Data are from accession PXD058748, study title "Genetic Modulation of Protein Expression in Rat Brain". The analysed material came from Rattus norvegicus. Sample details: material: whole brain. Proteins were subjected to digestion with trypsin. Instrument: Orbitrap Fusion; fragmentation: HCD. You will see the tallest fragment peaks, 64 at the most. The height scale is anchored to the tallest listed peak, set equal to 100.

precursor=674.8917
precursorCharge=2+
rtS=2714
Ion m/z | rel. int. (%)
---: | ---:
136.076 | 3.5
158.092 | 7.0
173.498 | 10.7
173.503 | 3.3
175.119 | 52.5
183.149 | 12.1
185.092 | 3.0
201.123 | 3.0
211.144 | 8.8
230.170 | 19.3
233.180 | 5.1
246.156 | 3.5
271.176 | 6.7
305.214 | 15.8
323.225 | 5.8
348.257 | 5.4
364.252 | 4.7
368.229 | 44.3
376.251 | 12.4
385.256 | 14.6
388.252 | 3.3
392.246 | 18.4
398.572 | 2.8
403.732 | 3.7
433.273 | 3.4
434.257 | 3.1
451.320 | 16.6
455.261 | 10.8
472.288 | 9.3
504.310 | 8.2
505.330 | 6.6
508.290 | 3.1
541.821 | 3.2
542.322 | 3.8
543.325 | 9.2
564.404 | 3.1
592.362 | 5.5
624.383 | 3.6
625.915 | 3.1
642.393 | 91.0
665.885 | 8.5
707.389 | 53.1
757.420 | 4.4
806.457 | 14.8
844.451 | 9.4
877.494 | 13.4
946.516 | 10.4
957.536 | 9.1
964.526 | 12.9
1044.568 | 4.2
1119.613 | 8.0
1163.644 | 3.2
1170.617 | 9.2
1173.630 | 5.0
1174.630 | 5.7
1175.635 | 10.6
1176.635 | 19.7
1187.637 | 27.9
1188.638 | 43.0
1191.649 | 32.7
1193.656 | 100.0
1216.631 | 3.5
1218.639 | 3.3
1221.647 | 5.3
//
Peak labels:
175.12  y1 +R
385.26  y3 +PI
472.29  y4 +S
543.33  y5 +A
642.39  y6 +V
757.42  y7 +D
844.45  y8 +S
957.54  y9 +I
392.25  b1 +(+304.21)-S
505.33  b2 +I
592.36  b3 +S
707.39  b4 +D
806.46  b5 +V
877.49  b6 +A
964.53  b7 +S
158.09  y1-NH3
271.18  y2-NH3
368.23  y3-NH3
455.26  y4-NH3
624.38  y6-H2O
946.52  b7-H2O
364.25  a1
665.89  p-H2O++
183.15  int. PI-CO
185.09  int. SP
201.12  int. IS
211.14  int. PI
305.21  whole tag
What it could be:
  (+304.21)-SISDVASPIR - 0.99
Mods: a TMTpro tag on the N-terminus
Calculated mass: 1347.7683 Da
Precursor error: +0.4 ppm
Share of listed intensity explained: 53%
Bond coverage: 8 of 9
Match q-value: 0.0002
Taxon: Rattus norvegicus
Neutral mass: 1347.769 Da